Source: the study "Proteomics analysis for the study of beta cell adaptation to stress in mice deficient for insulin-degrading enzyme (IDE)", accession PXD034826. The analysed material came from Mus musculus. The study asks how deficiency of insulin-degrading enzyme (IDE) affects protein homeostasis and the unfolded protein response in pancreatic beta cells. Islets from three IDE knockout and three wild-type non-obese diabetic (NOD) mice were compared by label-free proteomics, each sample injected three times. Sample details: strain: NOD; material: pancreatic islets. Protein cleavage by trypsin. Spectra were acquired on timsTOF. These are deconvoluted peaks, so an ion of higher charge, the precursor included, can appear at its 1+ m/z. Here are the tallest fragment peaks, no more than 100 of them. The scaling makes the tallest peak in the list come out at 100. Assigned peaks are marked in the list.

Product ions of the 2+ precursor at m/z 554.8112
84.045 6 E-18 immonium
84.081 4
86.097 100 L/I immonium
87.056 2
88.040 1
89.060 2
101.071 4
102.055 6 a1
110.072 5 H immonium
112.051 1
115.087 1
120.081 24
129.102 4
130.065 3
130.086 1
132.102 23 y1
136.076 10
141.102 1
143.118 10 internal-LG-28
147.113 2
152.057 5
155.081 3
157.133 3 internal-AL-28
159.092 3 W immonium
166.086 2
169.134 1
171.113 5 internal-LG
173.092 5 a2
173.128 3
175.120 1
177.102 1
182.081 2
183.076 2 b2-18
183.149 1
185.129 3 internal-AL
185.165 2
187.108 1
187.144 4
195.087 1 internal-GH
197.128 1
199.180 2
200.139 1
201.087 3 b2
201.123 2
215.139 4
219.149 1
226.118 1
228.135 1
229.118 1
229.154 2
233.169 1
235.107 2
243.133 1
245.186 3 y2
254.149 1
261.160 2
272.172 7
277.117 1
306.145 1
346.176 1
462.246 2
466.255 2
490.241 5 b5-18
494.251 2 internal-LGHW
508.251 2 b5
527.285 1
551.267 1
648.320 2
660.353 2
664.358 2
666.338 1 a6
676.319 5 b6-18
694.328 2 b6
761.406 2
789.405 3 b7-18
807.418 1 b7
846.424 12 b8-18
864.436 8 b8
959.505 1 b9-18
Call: EALGHWLGLL
Posterior probability: 0.99
Modified residues: none | Theoretical neutral mass: 1107.6077 Da | Mass error: +0.2 ppm | Matched intensity: 62% | Precursor neutral mass: 1107.608 Da